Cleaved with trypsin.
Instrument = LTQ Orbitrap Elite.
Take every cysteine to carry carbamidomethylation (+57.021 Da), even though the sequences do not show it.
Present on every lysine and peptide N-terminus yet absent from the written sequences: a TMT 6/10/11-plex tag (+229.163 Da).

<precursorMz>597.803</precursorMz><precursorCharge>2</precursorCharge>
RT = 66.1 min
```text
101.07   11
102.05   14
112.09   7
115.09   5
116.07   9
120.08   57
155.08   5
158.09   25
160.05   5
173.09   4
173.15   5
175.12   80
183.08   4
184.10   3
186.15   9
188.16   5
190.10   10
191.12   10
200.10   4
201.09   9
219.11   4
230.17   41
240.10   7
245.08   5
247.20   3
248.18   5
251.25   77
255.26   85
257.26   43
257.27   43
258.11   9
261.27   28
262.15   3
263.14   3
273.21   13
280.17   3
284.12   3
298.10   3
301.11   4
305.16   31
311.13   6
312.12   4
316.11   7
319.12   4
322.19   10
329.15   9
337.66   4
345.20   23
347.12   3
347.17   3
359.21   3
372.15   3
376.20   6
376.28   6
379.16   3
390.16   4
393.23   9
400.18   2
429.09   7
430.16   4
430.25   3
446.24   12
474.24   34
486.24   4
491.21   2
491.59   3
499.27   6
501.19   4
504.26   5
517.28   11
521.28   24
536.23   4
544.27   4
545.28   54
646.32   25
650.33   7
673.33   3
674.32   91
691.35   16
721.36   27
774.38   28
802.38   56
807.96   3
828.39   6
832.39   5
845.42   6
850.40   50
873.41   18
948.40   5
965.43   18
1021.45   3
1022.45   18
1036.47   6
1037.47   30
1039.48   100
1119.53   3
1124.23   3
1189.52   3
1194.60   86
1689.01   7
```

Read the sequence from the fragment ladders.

The precursor at m/z 597.803, charge 2+, has a neutral mass of 1193.591 Da.

y series from the C-terminal end, starting value H2O + H+ (19.018):
y1 175.12: +156.10 = R
y2 322.19: +147.07 = F
y3 393.23: +71.04 = A
y4 521.28: +128.05 = Q
y5 650.33: +129.05 = E
y6 721.36: +71.03 = A
y7 850.40: +129.04 = E
Difference between MH+ and the last y ion: 344.20 = D with the terminal +229.16

The b ions, taken from the N-terminus, build up from a proton (1.007):
b1 345.20: +344.19 = D with the terminal +229.16
b2 474.24: +129.04 = E
b3 545.28: +71.04 = A
b4 674.32: +129.04 = E
b5 802.38: +128.06 = Q
b6 873.41: +71.03 = A
Final b -> MH+ less water: 303.18 = possibly F + R (order not shown)

Result: DEAEQAFR, 1193.588 Da (calculated).

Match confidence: confident
What each peak is: 175.12 (y1); 322.19 (y2); 393.23 (y3); 521.28 (y4); 650.33 (y5); 721.36 (y6); 850.40 (y7); 345.20 (b1); 474.24 (b2); 545.28 (b3); 674.32 (b4); 802.38 (b5); 873.41 (b6); 158.09 (y1-NH3); 305.16 (y2-NH3); 376.20 (y3-NH3); 504.26 (y4-NH3); 832.39 (y7-H2O); 446.24 (a2); 517.28 (a3); 646.32 (a4); 774.38 (a5); 845.42 (a6); 1194.60 (precursor); 311.13 (internal AEQ-H2O); 329.15 (internal AEQ); 347.17 (internal QAF); 400.18 (internal AEQA); 101.07 (imm. Q); 102.05 (imm. E); 112.09 (imm. R-NH3); 120.08 (imm. F); 230.17 (cleaved tag)